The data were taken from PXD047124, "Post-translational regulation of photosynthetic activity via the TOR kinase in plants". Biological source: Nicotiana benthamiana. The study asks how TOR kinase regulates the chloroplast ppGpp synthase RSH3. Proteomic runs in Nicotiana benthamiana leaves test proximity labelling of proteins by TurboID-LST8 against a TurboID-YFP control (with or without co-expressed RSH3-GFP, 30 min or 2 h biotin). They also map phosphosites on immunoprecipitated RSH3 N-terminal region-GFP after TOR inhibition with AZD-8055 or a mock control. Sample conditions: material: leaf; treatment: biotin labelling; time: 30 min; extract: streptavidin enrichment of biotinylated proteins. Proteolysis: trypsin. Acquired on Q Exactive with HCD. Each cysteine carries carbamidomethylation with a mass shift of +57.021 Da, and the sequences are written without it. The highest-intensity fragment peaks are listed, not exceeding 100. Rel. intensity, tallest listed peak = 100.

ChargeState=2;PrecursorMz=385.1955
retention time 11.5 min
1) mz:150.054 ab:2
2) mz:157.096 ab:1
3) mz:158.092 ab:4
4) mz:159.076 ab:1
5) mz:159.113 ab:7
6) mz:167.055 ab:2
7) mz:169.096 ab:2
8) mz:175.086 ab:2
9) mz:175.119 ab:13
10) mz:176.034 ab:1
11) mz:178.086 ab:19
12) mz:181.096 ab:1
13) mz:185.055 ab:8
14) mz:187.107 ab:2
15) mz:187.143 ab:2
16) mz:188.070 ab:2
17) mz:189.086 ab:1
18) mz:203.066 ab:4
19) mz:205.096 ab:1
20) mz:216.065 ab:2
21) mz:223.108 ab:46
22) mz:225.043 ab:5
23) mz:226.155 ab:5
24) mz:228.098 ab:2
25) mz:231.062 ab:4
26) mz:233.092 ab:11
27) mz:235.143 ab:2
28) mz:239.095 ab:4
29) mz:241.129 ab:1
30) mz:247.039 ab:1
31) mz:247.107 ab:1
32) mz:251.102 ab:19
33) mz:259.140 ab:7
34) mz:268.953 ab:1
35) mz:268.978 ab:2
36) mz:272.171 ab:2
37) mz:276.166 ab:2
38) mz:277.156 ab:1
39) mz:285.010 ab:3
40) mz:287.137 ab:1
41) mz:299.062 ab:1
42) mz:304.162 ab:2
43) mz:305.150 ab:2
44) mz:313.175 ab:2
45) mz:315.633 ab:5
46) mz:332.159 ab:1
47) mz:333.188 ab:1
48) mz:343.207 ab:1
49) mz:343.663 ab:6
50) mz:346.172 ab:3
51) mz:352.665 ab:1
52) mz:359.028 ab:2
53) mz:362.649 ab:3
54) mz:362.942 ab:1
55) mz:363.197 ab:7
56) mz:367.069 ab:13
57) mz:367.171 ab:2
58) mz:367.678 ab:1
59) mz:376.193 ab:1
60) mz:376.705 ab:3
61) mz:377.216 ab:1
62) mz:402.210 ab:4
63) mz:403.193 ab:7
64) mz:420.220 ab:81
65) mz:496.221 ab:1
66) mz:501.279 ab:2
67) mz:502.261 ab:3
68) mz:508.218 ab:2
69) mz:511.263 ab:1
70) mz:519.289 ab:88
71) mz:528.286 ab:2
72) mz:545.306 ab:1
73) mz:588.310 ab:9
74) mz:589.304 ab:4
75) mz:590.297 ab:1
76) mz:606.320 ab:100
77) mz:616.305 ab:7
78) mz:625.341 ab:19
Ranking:
1. YSVGSTR (confident, 99%)
Mods: none; Molecular formula: C32H52N10O12; Theoretical neutral mass: 768.3766 Da; Explained intensity: 71%; Precursor neutral mass: 768.376 Da; Residues the ladder does not order: none
What each peak is:
y6: 606.320
y5: 519.289
y4: 420.220
a2: 223.108
b2: 251.102
y1: 175.119
b2-H2O: 233.092
y6-H2O: 588.310
y3: 363.197
y4-NH3: 403.193
y2-NH3: 259.140
internal SV-CO: 159.113
y1-NH3: 158.092
y4-H2O: 402.210
y5-NH3: 502.261
y3-NH3: 346.172
y2: 276.166
internal SV-H2O: 169.096
internal SV: 187.107
y5-H2O: 501.279
internal ST: 189.086
b3-H2O: 332.159
internal VG: 157.096
precursor-H2O²⁺: 376.193